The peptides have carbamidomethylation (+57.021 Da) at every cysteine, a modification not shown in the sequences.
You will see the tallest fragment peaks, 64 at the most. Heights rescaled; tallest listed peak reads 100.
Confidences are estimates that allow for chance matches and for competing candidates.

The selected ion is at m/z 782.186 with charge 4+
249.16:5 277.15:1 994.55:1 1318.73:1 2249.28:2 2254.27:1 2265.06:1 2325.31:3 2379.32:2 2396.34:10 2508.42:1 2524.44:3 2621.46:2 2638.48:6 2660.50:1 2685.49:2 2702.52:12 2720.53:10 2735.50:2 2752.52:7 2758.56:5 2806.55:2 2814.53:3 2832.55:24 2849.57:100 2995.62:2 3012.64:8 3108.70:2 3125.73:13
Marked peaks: 2849.57 is y24, 2832.55 is y24-17, 3125.73 is precursor, 2396.34 is y20, 3012.64 is y25, 2752.52 is y23, 249.16 is a2, 2325.31 is y19, 2524.44 is y21, 2735.50 is y23-17, 2379.32 is y20-17, 2995.62 is y25-17, 2254.27 is y18, 277.15 is b2
Proposed peptide: LYPNNKAAKTQLAVCQQRIRRQLARE (prob. 90%)
PTMs: only the fixed ones | Elemental formula: C133H229N47O38S | Explained intensity: 78% | Bond coverage: 7 of 25 | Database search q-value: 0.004 | Order not shown by the fragments: K9-E26

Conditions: The sample was obtained from Homo sapiens. Conditions of this sample: strain: HEK 293T cells (expression host); material: purified recombinant Sgk3 protein; extract: GluC digest. Protein digestion was performed with Glu-C. Analysis was carried out on Q Exactive. The software merged each recognised isotope cluster into one peak at charge 1.